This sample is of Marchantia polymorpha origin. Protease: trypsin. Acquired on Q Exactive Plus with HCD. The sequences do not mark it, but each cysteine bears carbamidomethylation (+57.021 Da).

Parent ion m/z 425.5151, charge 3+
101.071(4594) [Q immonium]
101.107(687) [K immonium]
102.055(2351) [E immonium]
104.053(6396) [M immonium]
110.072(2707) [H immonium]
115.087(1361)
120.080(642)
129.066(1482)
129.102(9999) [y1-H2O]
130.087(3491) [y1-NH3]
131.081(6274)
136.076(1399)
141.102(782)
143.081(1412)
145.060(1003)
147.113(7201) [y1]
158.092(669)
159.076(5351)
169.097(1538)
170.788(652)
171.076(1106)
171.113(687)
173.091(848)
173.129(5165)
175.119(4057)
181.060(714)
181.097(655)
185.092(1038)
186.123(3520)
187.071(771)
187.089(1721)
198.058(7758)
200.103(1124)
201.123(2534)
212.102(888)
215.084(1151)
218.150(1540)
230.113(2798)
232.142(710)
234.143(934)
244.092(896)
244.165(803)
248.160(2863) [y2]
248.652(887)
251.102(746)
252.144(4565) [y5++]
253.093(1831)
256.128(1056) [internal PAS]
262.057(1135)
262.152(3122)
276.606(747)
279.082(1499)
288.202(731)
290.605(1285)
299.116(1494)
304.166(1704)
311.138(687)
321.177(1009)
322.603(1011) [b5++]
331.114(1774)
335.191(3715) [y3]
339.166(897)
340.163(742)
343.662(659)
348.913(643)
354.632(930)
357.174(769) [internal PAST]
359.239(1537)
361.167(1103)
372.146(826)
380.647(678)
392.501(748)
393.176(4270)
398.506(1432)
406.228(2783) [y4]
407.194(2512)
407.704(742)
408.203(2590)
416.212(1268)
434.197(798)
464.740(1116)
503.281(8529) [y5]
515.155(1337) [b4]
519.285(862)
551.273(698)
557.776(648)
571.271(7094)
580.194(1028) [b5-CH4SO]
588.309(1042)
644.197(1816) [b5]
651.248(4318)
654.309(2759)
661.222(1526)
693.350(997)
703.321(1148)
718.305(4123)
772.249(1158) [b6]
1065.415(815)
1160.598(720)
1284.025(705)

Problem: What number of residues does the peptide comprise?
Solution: Residue count: 11.

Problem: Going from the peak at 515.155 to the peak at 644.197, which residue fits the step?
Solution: The spacing of 129.042 matches glutamate (E), whose residue mass is 129.043.

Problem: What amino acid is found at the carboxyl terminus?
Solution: Lysine (K)

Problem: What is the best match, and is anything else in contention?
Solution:
  M(+15.99)DHDEQPASTK | almost certain, 99%

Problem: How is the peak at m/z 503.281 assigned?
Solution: The signal at m/z 503.281 is annotated y5: the last 5 residues (PASTK), charge 1+.

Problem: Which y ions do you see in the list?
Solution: y1, y2, y3, y4 and y5.

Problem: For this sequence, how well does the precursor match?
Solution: The m/z calculates to 425.5154, so the error is -0.8 ppm.